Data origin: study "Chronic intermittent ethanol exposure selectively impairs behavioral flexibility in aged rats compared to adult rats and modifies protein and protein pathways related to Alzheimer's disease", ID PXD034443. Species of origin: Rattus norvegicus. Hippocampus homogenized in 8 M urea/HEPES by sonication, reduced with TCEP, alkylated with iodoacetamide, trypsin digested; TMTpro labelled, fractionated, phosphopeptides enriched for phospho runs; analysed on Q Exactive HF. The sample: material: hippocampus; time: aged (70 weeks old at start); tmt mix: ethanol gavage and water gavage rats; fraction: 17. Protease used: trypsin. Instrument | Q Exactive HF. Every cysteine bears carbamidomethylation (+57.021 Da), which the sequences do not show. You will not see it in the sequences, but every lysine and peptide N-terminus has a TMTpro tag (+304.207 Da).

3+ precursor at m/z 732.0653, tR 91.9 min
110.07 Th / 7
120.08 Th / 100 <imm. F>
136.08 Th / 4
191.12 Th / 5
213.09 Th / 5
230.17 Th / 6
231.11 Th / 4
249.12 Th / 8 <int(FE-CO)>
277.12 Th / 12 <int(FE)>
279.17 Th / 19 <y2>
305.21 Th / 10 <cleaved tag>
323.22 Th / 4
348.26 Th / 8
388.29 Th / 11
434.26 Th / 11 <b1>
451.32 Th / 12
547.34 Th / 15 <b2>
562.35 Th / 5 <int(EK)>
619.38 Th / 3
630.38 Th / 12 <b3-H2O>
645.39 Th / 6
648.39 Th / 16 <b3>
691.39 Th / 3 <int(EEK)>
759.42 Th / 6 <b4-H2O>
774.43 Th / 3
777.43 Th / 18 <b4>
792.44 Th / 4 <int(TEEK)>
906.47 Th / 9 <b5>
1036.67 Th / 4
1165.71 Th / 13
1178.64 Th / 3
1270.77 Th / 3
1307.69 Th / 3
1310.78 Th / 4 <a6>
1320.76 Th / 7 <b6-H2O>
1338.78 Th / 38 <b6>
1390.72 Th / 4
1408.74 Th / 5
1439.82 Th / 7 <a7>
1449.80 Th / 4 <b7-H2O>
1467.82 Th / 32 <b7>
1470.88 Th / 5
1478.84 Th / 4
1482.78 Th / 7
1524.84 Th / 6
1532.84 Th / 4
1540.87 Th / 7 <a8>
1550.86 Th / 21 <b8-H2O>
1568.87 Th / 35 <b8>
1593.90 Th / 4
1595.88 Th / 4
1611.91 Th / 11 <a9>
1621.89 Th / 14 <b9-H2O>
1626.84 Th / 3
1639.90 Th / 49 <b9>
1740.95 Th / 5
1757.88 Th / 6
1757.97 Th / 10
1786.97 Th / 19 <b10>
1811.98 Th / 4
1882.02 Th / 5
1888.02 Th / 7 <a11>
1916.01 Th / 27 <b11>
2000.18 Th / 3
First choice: ELTEEKETAFEFL - 99%
Calculated monoisotopic mass: 2193.1702 Da; Error: +1.8 ppm; Share of listed intensity explained: 74%; Protein: Malate dehydrogenase, cytoplasmic (Mdh1, O88989); Position in protein: 319-331; Species: Rattus norvegicus; Neutral mass: 2193.174 Da